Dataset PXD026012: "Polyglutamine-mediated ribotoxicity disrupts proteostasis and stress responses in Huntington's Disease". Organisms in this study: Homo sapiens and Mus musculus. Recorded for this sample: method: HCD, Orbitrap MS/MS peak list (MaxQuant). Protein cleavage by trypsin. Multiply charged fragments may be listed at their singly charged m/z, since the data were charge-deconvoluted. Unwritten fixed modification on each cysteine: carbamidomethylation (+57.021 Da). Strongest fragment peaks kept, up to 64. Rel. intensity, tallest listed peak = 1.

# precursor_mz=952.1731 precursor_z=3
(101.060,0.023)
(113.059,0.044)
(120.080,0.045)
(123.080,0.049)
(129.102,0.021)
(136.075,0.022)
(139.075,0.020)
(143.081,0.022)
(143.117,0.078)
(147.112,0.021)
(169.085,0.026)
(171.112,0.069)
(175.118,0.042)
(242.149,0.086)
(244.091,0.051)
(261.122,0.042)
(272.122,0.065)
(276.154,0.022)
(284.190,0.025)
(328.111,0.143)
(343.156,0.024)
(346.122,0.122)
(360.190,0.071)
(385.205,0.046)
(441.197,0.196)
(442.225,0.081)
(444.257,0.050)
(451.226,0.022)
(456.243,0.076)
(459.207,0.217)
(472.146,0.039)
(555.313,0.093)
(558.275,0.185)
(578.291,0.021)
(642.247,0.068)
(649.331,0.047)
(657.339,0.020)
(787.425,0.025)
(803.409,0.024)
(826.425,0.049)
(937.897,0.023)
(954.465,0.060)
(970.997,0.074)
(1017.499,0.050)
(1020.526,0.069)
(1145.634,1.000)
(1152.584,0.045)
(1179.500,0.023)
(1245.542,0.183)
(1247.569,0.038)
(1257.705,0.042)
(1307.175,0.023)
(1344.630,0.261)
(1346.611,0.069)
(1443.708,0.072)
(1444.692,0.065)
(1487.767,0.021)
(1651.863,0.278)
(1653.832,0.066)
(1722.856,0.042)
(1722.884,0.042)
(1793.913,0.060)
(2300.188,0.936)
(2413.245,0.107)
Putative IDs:
* AVAAELPYVFAAPESFEELKFLLSGR, 90%
Modified residues: none | Monoisotopic mass: 2853.4953 Da | Precursor mass error: +0.8 ppm | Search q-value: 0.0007 | Protein: Nucleolar protein 14 (Nop14, Q8R3N1) | Taxon: Mus musculus | Observed mass: 2853.497 Da
Fragment assignments:
m/z 175.118: y1
m/z 1651.863: y14
m/z 826.425: y14²⁺
m/z 1722.884: y15
m/z 1793.913: y16
m/z 970.997: y17²⁺
m/z 1020.526: y18²⁺
m/z 2300.188: y20
m/z 2413.245: y21
m/z 1307.175: y23²⁺
m/z 171.112: b2
m/z 242.149: b3
m/z 442.225: b5
m/z 555.313: b6
m/z 143.117: a2
m/z 272.122: internal-AAE
m/z 360.190: internal-PYV
m/z 385.205: internal-AAEL
m/z 578.291: internal-PYVFA
m/z 649.331: internal-PYVFAA
m/z 120.080: imm. F
m/z 136.075: imm. Y